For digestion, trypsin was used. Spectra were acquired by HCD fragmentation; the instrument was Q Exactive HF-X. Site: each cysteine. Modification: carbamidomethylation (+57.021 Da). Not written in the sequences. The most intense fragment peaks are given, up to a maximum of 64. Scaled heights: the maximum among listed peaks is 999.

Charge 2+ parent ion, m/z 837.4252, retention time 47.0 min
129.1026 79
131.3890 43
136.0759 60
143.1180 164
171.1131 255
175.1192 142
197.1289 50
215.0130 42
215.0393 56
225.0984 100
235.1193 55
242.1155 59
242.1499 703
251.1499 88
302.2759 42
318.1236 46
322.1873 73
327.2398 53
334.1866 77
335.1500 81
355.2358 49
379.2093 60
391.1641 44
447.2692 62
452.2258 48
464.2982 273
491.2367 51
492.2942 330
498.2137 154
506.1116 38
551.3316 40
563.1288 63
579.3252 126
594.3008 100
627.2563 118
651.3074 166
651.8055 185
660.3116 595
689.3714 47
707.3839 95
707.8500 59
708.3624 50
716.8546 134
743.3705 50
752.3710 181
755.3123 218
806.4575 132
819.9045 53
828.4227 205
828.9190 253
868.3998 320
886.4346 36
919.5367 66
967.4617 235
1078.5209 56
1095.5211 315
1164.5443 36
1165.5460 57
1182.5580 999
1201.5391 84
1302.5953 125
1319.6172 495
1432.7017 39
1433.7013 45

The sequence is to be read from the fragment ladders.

The precursor at m/z 837.4252 with charge 2+ has a neutral mass of 1672.836 Da.

From a start of water plus a proton (19.018), the y ions read from the C-terminal end:
y1 175.1192: +156.1014 = R
y2 335.1500: +160.0308 = C(+57.02)
y3 498.2137: +163.0637 = Y
y4 627.2563: +129.0426 = E
y5 755.3123: +128.0560 = Q
y6 868.3998: +113.0875 = L/I
y7 967.4617: +99.0619 = V
y8 1095.5211: +128.0594 = Q
y9 1182.5580: +87.0369 = S
y10 1319.6172: +137.0592 = H
y11 1432.7017: +113.0845 = L/I
End of the y ladder to MH+: 241.14 = a gap that fits L/I + Q (order open)

Stepping through the b ions from the N-terminus, beginning from a proton (1.007):
b2 171.1131: +170.1058 = a gap that fits A + V, or G + L/I (order open)
b3 242.1499: +71.0368 = A
b4 355.2358: +113.0859 = L/I
b5 492.2942: +137.0584 = H
b6 579.3252: +87.0310 = S
b7 707.3839: +128.0587 = Q
b8 806.4575: +99.0736 = V
b9 919.5367: +113.0792 = L/I

These singly charged ions give only part of the sequence: [170.1058]ALHSQVLQEYCR. I and L are not distinguished.

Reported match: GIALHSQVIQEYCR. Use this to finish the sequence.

- GI: calculated 170.106, observed 170.1058
The peptide's calculated mass is 1672.836 Da.

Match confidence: 99%
Peak identities: 1182.5580 -> y9, 242.1499 -> b3, 660.3116 -> y10²⁺, 1319.6172 -> y10, 492.2942 -> b5, 868.3998 -> y6, 1095.5211 -> y8, 464.2982 -> a5, 171.1131 -> b2, 828.9190 -> p-NH3²⁺, 967.4617 -> y7, 755.3123 -> y5, 828.4227 -> p-H2O²⁺, 651.8055 -> y10-NH3²⁺, 752.3710 -> y12²⁺, 651.3074 -> y10-H2O²⁺, 143.1180 -> a2, 498.2137 -> y3, 175.1192 -> y1, 716.8546 -> y11²⁺, 806.4575 -> b8, 579.3252 -> b6, 1302.5953 -> y10-NH3, 627.2563 -> y4, 225.0984 -> int. HS, 707.3839 -> b7, 251.1499 -> int. LH, 335.1500 -> y2, 322.1873 -> int. ALH, 919.5367 -> b9, 136.0759 -> immonium Y, 707.8500 -> y11-H2O²⁺, 327.2398 -> a4, 743.3705 -> y12-H2O²⁺, 355.2358 -> b4, 452.2258 -> int. HSQV, 689.3714 -> b7-H2O, 318.1236 -> y2-NH3, 1433.7013 -> y11+i, 551.3316 -> a6, 1432.7017 -> y11, 1164.5443 -> y9-H2O